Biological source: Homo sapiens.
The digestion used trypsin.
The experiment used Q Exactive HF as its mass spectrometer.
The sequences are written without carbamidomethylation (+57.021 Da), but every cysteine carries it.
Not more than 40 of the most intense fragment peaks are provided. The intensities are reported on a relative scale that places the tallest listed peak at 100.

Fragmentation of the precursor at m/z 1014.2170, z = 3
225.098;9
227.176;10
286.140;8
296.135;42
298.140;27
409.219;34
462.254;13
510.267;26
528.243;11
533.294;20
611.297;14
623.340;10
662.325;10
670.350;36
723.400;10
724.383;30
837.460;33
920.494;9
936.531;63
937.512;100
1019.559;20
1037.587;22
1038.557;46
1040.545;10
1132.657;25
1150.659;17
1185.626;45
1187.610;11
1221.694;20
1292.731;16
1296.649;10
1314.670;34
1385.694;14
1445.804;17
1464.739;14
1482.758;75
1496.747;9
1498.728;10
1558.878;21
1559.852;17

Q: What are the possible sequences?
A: LLSHCLLVTLAAH[+15.9949]LPAEFTPAVHASLDK (90%)

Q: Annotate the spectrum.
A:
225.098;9 [SH internal]
227.176;10 [b2]
286.140;8 [none]
296.135;42 [AAH[+15.9949] internal]
298.140;27 [PAE internal]
409.219;34 [LAAH[+15.9949] internal]
462.254;13 [y4]
510.267;26 [none]
528.243;11 [none]
533.294;20 [y5]
611.297;14 [b5]
623.340;10 [none]
662.325;10 [none]
670.350;36 [y6]
723.400;10 [b13++]
724.383;30 [b6]
837.460;33 [b7]
920.494;9 [y9-NH3]
936.531;63 [b8]
937.512;100 [y9]
1019.559;20 [b9-H2O]
1037.587;22 [b9]
1038.557;46 [y10]
1040.545;10 [none]
1132.657;25 [b10-H2O]
1150.659;17 [b10]
1185.626;45 [y11]
1187.610;11 [none]
1221.694;20 [b11]
1292.731;16 [b12]
1296.649;10 [y12-H2O]
1314.670;34 [y12]
1385.694;14 [y13]
1445.804;17 [b13]
1464.739;14 [y14-H2O]
1482.758;75 [y14]
1496.747;9 [none]
1498.728;10 [none]
1558.878;21 [b14]
1559.852;17 [none]

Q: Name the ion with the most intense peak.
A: The identity of the m/z 937.512 peak is y9: the last 9 residues (PAVHASLDK), charge 1+.

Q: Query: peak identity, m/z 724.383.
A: The ion observed at m/z 724.383 is b6. It represents the first 6 residues (LLSHCL), charge 1+.

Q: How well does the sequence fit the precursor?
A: Error in ppm: +2.5 (calculated m/z 1014.2145).